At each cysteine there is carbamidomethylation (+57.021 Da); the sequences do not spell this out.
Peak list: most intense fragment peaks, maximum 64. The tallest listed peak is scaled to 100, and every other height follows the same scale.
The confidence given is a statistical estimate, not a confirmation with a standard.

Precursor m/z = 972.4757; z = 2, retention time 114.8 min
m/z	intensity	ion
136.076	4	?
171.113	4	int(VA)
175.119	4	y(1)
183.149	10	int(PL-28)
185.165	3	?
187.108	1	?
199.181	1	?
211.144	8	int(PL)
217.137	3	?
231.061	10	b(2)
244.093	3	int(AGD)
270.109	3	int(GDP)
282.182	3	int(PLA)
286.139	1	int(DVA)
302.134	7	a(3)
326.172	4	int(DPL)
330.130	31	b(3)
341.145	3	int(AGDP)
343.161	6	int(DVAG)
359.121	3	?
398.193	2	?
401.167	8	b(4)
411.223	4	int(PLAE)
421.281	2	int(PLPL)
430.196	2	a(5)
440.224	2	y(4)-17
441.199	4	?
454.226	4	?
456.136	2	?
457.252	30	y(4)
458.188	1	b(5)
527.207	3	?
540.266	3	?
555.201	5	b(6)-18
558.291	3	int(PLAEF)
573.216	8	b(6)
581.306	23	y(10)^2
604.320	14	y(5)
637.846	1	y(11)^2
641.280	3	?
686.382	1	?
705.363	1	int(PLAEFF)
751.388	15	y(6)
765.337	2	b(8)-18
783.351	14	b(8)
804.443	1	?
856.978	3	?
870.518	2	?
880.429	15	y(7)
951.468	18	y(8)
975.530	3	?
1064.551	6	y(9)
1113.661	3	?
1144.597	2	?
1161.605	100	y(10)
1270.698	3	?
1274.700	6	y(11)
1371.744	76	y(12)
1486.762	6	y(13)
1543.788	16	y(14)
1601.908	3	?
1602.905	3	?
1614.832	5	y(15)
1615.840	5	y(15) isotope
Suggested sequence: DDVAGDPLPLAEFFPNAR (confidence 0.99)
Formula: C88H130N22O28 | Measured neutral mass: 1942.937 Da | Order not fixed by the main ion series: P15-A17

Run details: Taxonomy: Methylocystis hydrogenophila. Conditions of this sample: strain: SC2; material: cells. enzyme=trypsin. Mass spectrometer used: Q Exactive.